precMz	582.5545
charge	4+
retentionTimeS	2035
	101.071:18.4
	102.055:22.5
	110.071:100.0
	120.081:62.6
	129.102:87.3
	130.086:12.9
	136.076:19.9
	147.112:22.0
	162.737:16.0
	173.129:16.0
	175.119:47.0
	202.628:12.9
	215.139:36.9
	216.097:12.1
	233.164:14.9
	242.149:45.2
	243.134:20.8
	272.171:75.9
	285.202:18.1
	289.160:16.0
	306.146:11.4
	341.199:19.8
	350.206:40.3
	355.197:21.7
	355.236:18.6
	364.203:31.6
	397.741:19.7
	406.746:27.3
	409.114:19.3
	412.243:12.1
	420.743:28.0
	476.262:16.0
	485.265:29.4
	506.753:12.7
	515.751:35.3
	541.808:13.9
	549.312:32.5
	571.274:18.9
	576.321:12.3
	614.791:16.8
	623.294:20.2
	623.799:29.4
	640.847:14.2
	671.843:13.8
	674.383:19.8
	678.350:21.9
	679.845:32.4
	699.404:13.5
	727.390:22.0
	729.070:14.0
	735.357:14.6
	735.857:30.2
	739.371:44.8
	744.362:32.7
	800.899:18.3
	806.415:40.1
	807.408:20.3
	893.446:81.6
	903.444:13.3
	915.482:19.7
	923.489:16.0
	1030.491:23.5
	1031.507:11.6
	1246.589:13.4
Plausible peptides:
1. RKHTGFLEISQHSQEFINR, 99%
Elemental formula: C102H159N33O30; Precursor error: -1.8 ppm; Intensity explained: 59%; Bonds covered: 12 of 18; Taxon: Homo sapiens; Precursor neutral mass: 2326.189 Da; Residues whose order the peaks leave open: R1-K2, H3-F6, S10-Q11, F16-I17
Peak identities: 175.119 y1 +R | 289.160 y2 +N | 549.312 y4 +FI | 678.350 y5 +E | 806.415 y6 +Q | 893.446 y7 +S | 1030.491 y8 +H | 515.751 y8²⁺ | 623.294 y10²⁺ +SQ | 679.845 y11²⁺ +I | 744.362 y12²⁺ +E | 800.899 y13²⁺ +L | 285.202 b2 +RK | 727.390 b6 | 364.203 b6²⁺ | 243.134 b6³⁺ | 420.743 b7²⁺ +L | 485.265 b8²⁺ +E | 541.808 b9²⁺ +I | 506.753 y8-H2O²⁺ | 571.274 y9-NH3²⁺ | 614.791 y10-NH3²⁺ | 735.357 y12-H2O²⁺ | 735.857 y12-NH3²⁺ | 202.628 b3-H2O²⁺ | 355.197 b6-H2O²⁺ | 476.262 b8-H2O²⁺ | 576.321 b10-H2O²⁺ | 640.847 b11-NH3²⁺ | 699.404 a6 | 216.097 int. SQ | 101.071 imm. Q | 102.055 imm. E | 110.071 imm. H | 120.081 imm. F | 623.799 y10²⁺ isotope

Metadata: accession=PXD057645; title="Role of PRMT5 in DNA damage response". Taxon: Homo sapiens. Enzyme: trypsin. Peptides were fragmented with HCD and the spectra were recorded on Orbitrap Exploris 240.